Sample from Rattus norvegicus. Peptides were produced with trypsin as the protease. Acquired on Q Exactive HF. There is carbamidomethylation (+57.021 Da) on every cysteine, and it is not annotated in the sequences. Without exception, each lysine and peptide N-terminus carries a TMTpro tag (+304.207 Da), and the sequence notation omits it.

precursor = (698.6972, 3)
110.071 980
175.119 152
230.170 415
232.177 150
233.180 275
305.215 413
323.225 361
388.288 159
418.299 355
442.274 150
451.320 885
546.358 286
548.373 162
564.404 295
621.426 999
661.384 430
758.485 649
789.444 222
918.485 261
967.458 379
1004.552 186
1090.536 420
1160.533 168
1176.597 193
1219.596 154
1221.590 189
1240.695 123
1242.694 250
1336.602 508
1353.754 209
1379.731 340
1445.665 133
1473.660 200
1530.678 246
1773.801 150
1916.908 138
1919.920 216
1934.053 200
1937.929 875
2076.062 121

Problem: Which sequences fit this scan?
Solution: LQDQEGDMDHGLK
Est. probability: 99%

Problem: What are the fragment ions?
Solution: y3 = 621.426 | imm. H = 110.071 | y1 = 451.320 | y4 = 758.485 | b9 = 1336.602 | b3 = 661.384 | b7 = 1090.536 | intact tag = 305.215 | b1 = 418.299 | y2 = 564.404 | b2 = 546.358 | b5 = 918.485 | b11 = 1530.678 | b4 = 789.444 | b10 = 1473.660 | y8 = 1176.597 | y6 = 1004.552 | a10 = 1445.665

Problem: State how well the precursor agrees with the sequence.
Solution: By calculation the m/z is 698.6976, which means an error of -0.5 ppm.

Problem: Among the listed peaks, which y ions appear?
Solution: y1, y2, y3, y4, y6 and y8.